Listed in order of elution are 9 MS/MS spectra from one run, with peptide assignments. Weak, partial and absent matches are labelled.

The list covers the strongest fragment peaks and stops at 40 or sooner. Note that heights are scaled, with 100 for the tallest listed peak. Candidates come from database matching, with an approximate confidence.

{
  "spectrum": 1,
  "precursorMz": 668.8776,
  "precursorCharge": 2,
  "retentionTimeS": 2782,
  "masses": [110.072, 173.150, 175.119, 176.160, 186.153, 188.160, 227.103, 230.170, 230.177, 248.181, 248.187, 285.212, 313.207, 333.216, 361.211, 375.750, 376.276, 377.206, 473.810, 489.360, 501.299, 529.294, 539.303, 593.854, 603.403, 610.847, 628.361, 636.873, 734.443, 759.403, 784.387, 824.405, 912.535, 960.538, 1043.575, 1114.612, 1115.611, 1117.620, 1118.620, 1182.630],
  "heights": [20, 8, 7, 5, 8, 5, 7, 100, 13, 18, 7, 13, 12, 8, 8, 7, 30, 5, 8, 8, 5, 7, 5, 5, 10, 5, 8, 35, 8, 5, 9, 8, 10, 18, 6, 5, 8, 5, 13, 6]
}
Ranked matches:
1. [TMT6plex]-NGGAVMAMK[TMT6plex] (confidence 80%)
2. [TMT6plex]-M[Oxidation]PEMNIK[TMT6plex] (confidence 10%)
The evidence is split between these peptides.
Precursor neutral mass: 1335.741 Da
Marked peaks (first sequence): 376.276 = y_1; 529.294 = b_4; 628.361 = b_5; 759.403 = b_6; 501.299 = a_4; 230.170 = whole tag

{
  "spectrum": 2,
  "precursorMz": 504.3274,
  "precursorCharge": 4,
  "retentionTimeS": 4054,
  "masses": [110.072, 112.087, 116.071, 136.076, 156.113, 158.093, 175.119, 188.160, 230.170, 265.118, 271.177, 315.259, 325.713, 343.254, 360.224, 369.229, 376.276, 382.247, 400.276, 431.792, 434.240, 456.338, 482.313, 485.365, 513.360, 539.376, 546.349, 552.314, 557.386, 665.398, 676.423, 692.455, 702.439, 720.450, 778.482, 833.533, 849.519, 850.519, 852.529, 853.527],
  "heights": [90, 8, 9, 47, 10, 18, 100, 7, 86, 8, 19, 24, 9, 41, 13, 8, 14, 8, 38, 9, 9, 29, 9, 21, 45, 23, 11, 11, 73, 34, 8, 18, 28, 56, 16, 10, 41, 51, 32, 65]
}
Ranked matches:
1. [TMT6plex]-LGIHSALLDEK[TMT6plex]K[TMT6plex] selected as M+3 (confidence 90%)
Cleavages seen: 7 of 11 | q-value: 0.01 | Precursor neutral mass: 2013.280 Da (M+3 peak)
Marked peaks: 376.276 = y_1; 431.792 = y_3^2; 343.254 = b_1; 400.276 = b_2; 513.360 = b_3; 325.713 = b_4^2; 369.229 = b_5^2; 360.224 = b_5-H2O^2; 315.259 = a_1; 485.365 = a_3; 110.072 = Imm-H; 230.170 = whole tag

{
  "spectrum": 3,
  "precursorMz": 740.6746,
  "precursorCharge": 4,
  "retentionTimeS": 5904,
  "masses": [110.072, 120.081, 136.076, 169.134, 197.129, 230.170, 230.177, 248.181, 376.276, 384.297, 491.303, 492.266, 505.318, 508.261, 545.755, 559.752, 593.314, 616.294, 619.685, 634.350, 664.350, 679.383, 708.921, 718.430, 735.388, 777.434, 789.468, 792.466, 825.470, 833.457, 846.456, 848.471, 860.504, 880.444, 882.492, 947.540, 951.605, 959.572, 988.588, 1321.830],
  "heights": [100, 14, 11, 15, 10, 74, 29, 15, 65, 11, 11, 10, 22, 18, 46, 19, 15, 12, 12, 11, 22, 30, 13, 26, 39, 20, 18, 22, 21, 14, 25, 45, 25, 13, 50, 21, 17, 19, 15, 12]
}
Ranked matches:
1. [TMT6plex]-YDLGGLVMVK[TMT6plex]DNHVVAAGGVEK[TMT6plex] selected as M+1 (confidence 99%)
Cleavages seen: 13 of 21 | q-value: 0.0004 | Precursor neutral mass: 2958.669 Da (M+1 peak)
Marked peaks: 376.276 = y_1; 505.318 = y_2; 718.430 = y_5; 789.468 = y_6; 860.504 = y_7; 959.572 = y_8; 508.261 = b_2; 735.388 = b_5; 848.471 = b_6; 947.540 = b_7; 825.470 = b_11^2; 882.492 = b_12^2; 634.350 = b_13^3; 110.072 = Imm-H; 136.076 = Imm-Y; 230.170 = whole tag

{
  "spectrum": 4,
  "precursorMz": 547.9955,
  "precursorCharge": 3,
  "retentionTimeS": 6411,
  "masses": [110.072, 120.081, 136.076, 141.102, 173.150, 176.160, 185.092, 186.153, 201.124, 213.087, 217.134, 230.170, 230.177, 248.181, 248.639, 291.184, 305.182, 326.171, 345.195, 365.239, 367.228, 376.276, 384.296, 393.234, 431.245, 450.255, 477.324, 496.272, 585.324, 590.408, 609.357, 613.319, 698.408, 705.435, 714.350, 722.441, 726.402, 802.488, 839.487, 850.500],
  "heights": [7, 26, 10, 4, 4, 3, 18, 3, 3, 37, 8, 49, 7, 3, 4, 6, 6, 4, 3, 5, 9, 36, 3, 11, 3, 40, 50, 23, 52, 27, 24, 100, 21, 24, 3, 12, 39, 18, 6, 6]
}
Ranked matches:
1. [TMT6plex]-YGYILPDITK[TMT6plex] selected as M+1 (confidence 99%)
Cleavages seen: 9 of 9 | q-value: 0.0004 | Precursor neutral mass: 1640.965 Da (M+1 peak)
Marked peaks: 376.276 = y_1; 477.324 = y_2; 590.408 = y_3; 705.435 = y_4; 802.488 = y_5; 393.234 = b_1; 450.255 = b_2; 613.319 = b_3; 726.402 = b_4; 839.487 = b_5; 365.239 = a_1; 585.324 = a_3; 698.408 = a_4; 185.092 = int(PD-CO); 213.087 = int(PD); 326.171 = int(LPD); 136.076 = Imm-Y; 230.170 = whole tag

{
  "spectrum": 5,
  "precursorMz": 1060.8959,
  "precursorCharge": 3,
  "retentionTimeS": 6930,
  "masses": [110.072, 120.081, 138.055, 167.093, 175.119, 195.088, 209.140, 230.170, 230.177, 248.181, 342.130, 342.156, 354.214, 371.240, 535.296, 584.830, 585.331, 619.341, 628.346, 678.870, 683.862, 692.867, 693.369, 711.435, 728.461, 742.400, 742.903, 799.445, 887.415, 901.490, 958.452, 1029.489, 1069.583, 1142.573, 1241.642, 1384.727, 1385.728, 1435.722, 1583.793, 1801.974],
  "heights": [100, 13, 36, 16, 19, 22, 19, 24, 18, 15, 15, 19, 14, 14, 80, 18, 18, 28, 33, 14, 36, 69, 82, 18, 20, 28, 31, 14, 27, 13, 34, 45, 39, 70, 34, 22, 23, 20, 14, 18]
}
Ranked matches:
1. [TMT6plex]-RATVAPEDVSEVIFGHVLAAGC[Carbamidomethyl]GQNPVR selected as M+2 (confidence 99%)
Cleavages seen: 14 of 27 | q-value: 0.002 | Precursor neutral mass: 3179.666 Da (M+2 peak)
Marked peaks: 175.119 = y_1; 371.240 = y_3; 887.415 = y_8; 958.452 = y_9; 1029.489 = y_10; 1142.573 = y_11; 1241.642 = y_12; 1435.722 = y_14; 728.461 = b_5; 1069.583 = b_8; 535.296 = b_8^2; 584.830 = b_9^2; 628.346 = b_10^2; 1384.727 = b_11; 692.867 = b_11^2; 742.400 = b_12^2; 354.214 = y_3-NH3; 711.435 = b_5-NH3; 619.341 = b_10-H2O^2; 683.862 = b_11-H2O^2; 167.093 = int(GH-CO); 195.088 = int(GH); 342.130 = int(PED); 342.156 = int(FGH); 110.072 = Imm-H; 120.081 = Imm-F; 230.170 = whole tag; 585.331 = b_9^2 iso1; 693.369 = b_11^2 iso1; 742.903 = b_12^2 iso1; 1385.728 = b_11 iso1

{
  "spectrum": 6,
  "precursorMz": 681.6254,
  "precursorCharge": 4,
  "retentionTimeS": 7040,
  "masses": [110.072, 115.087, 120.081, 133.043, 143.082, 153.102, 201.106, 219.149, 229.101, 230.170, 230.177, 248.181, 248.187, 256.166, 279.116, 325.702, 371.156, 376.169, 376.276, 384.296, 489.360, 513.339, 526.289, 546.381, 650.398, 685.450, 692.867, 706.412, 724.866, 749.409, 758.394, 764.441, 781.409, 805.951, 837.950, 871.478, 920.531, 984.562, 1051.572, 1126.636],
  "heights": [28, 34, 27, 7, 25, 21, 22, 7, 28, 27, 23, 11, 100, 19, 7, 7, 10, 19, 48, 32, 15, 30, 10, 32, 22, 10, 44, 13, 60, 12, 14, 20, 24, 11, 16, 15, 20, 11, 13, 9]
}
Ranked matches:
1. [TMT6plex]-TVM[Oxidation]VGDRLDTDILLGATC[Carbamidomethyl]GLK[TMT6plex] selected as M+1 (confidence 90%)
Cleavages seen: 7 of 20 | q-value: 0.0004 | Precursor neutral mass: 2722.472 Da (M+1 peak)
Marked peaks: 376.276 = y_1; 489.360 = y_2; 546.381 = y_3; 706.412 = y_4; 724.866 = b_11^2; 781.409 = b_12^2; 837.950 = b_13^2; 133.043 = Imm-C(cam); 230.170 = whole tag

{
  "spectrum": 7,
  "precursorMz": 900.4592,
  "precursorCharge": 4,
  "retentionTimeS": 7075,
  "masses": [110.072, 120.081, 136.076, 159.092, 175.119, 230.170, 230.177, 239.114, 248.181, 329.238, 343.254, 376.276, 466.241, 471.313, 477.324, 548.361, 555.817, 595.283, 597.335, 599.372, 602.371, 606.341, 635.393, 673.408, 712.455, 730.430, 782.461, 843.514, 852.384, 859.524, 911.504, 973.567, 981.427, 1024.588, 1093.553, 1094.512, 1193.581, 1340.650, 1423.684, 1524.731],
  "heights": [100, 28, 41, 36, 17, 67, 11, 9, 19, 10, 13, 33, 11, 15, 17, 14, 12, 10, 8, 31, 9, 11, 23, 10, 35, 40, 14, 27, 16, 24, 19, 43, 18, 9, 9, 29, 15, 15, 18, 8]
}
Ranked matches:
1. [TMT6plex]-VATTAGLYGSNLM[Oxidation]EHTEIDHWLEFSATK[TMT6plex] selected as M+3 (confidence 70%)
2. [TMT6plex]-VATTAGLYGSN[Deamidated]LM[Oxidation]EHTEIDHWLEFSATK[TMT6plex] selected as M+2 (confidence 20%)
A deamidated peptide is hard to tell from a heavier isotope of the unmodified one.
Precursor neutral mass: 3597.808 Da (M+3 peak)
Marked peaks (first sequence): 376.276 = y_1; 477.324 = y_2; 548.361 = y_3; 635.393 = y_4; 782.461 = y_5; 911.504 = y_6; 1024.588 = y_7; 329.238 = b_1; 602.371 = b_4; 673.408 = b_5; 730.430 = b_6; 843.514 = b_7; 1193.581 = b_20^2; 1524.731 = b_25^2; 239.114 = int(HT); 110.072 = Imm-H; 120.081 = Imm-F; 136.076 = Imm-Y; 159.092 = Imm-W; 230.170 = whole tag

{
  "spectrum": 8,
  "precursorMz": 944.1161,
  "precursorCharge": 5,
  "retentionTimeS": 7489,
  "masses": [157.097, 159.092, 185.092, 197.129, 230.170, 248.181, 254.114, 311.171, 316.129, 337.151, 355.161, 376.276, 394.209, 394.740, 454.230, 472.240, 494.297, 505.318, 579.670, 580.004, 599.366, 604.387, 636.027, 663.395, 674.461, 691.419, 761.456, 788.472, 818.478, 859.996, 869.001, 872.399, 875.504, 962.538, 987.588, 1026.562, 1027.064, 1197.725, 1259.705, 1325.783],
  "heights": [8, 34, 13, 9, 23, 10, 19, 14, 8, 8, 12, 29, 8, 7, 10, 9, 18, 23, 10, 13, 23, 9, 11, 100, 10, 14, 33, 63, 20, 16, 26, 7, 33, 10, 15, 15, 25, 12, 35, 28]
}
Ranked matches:
1. [TMT6plex]-SK[TMT6plex]PSEPIQPVNTWEISSLPSSTVTSETLPSSLSPSVEK[TMT6plex] selected as M+3 (confidence 90%)
Cleavages seen: 15 of 37 | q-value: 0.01 | Precursor neutral mass: 4715.544 Da (M+3 peak)
Marked peaks: 376.276 = y_1; 505.318 = y_2; 604.387 = y_3; 691.419 = y_4; 788.472 = y_5; 394.740 = y_5^2; 875.504 = y_6; 1259.705 = y_10; 674.461 = b_2; 987.588 = b_5; 494.297 = b_5^2; 1197.725 = b_7; 599.366 = b_7^2; 1325.783 = b_8; 663.395 = b_8^2; 761.456 = b_10^2; 818.478 = b_11^2; 869.001 = b_12^2; 1026.562 = b_14^2; 859.996 = b_12-H2O^2; 157.097 = int(PS-CO); 185.092 = int(PS); 197.129 = int(PV); 311.171 = int(PVN); 316.129 = int(WE); 472.240 = int(PSSTV); 159.092 = Imm-W; 230.170 = whole tag; 1027.064 = b_14^2 iso1

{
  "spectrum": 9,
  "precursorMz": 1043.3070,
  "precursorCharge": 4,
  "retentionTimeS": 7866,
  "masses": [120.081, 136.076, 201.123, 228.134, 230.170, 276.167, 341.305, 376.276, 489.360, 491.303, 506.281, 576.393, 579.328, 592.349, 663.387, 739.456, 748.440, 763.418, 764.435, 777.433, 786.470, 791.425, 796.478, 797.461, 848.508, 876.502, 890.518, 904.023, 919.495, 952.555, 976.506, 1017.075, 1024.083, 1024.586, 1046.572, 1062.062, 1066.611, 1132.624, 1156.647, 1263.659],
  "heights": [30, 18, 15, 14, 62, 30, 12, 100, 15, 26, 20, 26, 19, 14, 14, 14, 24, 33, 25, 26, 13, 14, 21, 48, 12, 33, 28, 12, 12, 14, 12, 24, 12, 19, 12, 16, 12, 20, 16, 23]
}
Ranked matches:
1. [TMT6plex]-FEAPEALFQ[Deamidated]PHLINVEGVGVAELLFNTIQAADIDTR selected as M+2 (confidence 15%)
2. [TMT6plex]-MVWDQINHC[Carbamidomethyl]TLK[TMT6plex]LRQSTGLM[Oxidation]EYC[Carbamidomethyl]LEVIK[TMT6plex] selected as M+1 (confidence 15%)
3. [TMT6plex]-FEAPEALFQPHLIN[Deamidated]VEGVGVAELLFNTIQAADIDTR selected as M+2 (confidence 15%)
4. [TMT6plex]-FEAPEALFQPHLINVEGVGVAELLFNTIQAADIDTR selected as M+3 (confidence 10%)
Precursor neutral mass: 4169.199 Da (M+2 peak)
Marked peaks (first sequence): 276.167 = y_2; 506.281 = b_2; 1263.659 = b_9; 919.495 = b_14^2; 1062.062 = b_17^2; 120.081 = Imm-F; 230.170 = whole tag

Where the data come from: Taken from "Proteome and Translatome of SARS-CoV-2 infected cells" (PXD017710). Organism(s): Homo sapiens. Sample details: run type: fraction series; material: cells; fraction: 6. Proteolysis was carried out with trypsin. Mass spectrometer: Q Exactive HF. Fragmentation method: HCD.